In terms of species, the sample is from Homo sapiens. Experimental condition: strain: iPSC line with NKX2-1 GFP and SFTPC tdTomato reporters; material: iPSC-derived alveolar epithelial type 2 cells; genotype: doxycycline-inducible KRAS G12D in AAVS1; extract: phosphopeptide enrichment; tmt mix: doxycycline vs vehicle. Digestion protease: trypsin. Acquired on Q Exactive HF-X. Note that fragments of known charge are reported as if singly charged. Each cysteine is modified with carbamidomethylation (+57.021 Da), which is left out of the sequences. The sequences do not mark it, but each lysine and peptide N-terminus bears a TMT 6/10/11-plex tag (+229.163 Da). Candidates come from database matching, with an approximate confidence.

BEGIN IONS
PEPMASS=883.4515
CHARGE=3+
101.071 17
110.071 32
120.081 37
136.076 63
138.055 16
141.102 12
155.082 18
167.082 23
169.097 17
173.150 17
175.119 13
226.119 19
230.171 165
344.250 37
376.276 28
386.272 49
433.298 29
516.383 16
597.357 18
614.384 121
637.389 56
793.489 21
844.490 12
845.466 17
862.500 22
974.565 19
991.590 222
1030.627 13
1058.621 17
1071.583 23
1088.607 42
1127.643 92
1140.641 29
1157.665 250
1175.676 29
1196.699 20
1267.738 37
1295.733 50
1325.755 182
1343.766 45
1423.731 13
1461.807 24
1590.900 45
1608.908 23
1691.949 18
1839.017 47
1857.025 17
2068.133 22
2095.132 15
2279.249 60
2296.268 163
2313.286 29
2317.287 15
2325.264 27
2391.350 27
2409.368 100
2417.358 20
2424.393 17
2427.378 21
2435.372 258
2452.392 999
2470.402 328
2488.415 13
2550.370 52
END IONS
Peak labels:
ion	m/z
imm F	120.081
intact tag	230.171
y1	376.276
b1	386.272
y2	433.298
b3-NH3	597.357
b3	614.384
y4	637.389
y5	793.489
b5-H2O	844.490
b5-NH3	845.466
b5	862.500
y7-NH3	974.565
y7	991.590
a7	1030.627
b7	1058.621
b8-H3PO4	1127.643
y9-H3PO4	1157.665
b10-H3PO4	1295.733
y11-H3PO4	1325.755
y11	1423.731
Sequences that fit:
1. RIDFTPVS[Phospho]PAPS[Phospho]PTRGFGK, secure
PTMs: phosphorylation on S8 and phosphorylation on S12 | Calculated mass: 2647.3330 Da | Intensity explained: 33% | Backbone bonds with an ion: 10 of 18 | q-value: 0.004 | Protein match: PABIR family member 2 (PABIR2, Q7Z309) | Residues: 108-126 | Protein's organism: Homo sapiens | Precursor neutral mass: 2647.333 Da | Order taken from the database: I2-D3, F4-T5, P6-V7, P9-S12, P13-T14, G16-F17